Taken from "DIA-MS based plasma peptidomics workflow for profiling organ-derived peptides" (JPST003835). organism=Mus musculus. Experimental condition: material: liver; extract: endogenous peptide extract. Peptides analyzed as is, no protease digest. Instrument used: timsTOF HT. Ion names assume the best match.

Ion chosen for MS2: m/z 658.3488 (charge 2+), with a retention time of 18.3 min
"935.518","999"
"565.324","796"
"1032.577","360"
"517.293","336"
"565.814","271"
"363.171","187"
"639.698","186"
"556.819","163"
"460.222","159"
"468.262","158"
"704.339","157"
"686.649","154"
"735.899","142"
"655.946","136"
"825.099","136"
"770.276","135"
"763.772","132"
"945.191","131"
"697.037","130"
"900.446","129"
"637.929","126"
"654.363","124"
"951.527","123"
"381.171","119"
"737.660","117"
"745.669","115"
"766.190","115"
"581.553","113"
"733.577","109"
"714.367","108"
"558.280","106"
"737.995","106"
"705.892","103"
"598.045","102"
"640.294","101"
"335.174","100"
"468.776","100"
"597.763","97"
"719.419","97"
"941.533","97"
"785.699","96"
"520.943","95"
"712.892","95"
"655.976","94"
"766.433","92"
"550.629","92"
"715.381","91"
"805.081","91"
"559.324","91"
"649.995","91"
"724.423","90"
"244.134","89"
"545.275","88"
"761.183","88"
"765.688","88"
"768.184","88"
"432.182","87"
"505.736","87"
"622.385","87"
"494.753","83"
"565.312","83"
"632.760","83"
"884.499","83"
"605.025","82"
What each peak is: 935.518 y9+; 468.262 y9++; 1032.577 y10+; 565.312 y11++; 381.171 b4+; 900.446 b9+; 363.171 b4-H2O+; 460.222 b5-H2O+
Peptide candidates:
* EGPPPPPEVPKTA [0.90]
Chemical formula: C60H94N14O19 | Monoisotopic mass: 1314.6820 Da | Precursor mass error: +0.8 ppm | Intensity explained: 24% | Backbone bonds with an ion: 4 of 12 | Taxon: Mus musculus | Neutral mass: 1314.683 Da | Stretches of unproven order: E1-G2, P5-V9, P10-A13